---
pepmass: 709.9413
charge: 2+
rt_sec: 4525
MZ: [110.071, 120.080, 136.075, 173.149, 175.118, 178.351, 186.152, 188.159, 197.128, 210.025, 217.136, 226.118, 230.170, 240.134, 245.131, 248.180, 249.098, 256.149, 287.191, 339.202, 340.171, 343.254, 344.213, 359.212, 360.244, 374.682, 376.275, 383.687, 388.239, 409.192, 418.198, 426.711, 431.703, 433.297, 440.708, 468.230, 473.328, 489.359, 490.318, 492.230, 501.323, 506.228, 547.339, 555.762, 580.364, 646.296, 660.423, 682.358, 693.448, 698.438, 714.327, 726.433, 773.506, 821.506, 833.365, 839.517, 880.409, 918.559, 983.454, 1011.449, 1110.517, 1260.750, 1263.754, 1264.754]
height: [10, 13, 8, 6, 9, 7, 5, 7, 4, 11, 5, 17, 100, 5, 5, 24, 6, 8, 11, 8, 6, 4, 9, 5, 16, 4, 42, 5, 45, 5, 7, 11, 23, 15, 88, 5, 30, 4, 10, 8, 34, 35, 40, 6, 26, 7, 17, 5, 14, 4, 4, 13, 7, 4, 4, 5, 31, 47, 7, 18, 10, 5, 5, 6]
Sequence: [TMT6plex]-GTIPQIFGK[TMT6plex]
Estimated confidence: confident
Modified residues: a TMT 6/10/11-plex tag on the N-terminus and a TMT 6/10/11-plex tag on K9
Formula: C61[13C]8H113N13[15N]2O16
Theoretical neutral mass: 1417.8699 Da
Precursor error: -1.3 ppm
Share of listed intensity explained: 44%
Cleavage: one end was not made by the enzyme
Order taken from the database: none
Annotation: 376.275 [y1], 433.297 [y2], 580.364 [y3], 693.448 [y4], 821.506 [y5], 918.559 [y6], 287.191 [b1], 388.239 [b2], 501.323 [b3], 726.433 [b5], 839.517 [b6], 360.244 [a2], 473.328 [a3], 698.438 [a5], 339.202 [IPQ internal], 120.080 [immonium F], 230.170 [cleaved tag]

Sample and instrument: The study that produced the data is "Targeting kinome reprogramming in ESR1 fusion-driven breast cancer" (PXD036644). Species listed for the study: Homo sapiens and Mus musculus. Recorded for this sample: material: patient-derived xenograft tumor; clinical group: ER-positive breast cancer; fraction: 04. The protease here was trypsin. Instrument = LTQ Orbitrap; fragmentation = HCD.